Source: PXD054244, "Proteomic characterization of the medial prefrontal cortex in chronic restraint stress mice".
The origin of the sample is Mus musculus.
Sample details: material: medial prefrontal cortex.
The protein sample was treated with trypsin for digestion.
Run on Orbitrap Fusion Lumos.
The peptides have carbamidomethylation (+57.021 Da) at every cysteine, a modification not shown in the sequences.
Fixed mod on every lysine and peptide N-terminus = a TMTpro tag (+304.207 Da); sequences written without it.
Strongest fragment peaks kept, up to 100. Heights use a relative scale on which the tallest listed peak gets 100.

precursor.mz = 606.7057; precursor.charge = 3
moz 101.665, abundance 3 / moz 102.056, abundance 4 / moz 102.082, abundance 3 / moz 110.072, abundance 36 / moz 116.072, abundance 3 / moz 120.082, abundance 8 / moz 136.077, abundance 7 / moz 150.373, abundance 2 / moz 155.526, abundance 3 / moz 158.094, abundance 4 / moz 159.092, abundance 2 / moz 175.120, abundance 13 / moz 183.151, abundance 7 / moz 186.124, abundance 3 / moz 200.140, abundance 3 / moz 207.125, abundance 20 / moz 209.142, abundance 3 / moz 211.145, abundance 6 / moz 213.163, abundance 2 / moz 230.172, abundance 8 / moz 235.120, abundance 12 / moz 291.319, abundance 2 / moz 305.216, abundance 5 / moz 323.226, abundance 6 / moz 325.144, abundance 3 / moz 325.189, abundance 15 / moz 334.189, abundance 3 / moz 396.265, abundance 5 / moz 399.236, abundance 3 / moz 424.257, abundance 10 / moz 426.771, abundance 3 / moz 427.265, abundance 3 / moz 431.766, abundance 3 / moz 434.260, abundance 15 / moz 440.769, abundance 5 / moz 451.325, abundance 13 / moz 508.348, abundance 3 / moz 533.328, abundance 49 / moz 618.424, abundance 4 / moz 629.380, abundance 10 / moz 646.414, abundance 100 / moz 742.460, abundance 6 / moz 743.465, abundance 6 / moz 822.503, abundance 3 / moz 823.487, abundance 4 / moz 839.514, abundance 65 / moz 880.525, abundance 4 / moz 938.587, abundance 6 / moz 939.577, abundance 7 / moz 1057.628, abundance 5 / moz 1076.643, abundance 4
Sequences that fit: {"EVLPHVPLNVIQR": "near certain, 99%"}
Formula: C77[13C]7H141N21[15N]2O21
Theoretical neutral mass: 1817.0848 Da
Mass error: +5.8 ppm
Share of listed intensity explained: 80%
Backbone bonds with an ion: 9 of 12
Protein match: Lipid droplet-regulating VLDL assembly factor AUP1 (Aup1, P70295)
Location: 306-318
Annotation: 175.120: y1, 629.380: y5, 742.460: y6, 839.514: y7, 938.587: y8, 434.260: b1, 533.328: b2, 646.414: b3, 743.465: b4, 880.525: b5, 440.769: b5(2+), 1076.643: b7, 822.503: b12(2+), 158.094: y1-NH3, 399.236: y3-NH3, 431.766: b5-H2O(2+), 618.424: a3, 183.151: int. LP-CO, 207.125: int. PH-CO, 211.145: int. LP, 235.120: int. PH, 325.189: int. PLN, 334.189: int. PHV, 424.257: int. VPLN, 102.056: imm(E), 110.072: imm(H), 305.216: cleaved tag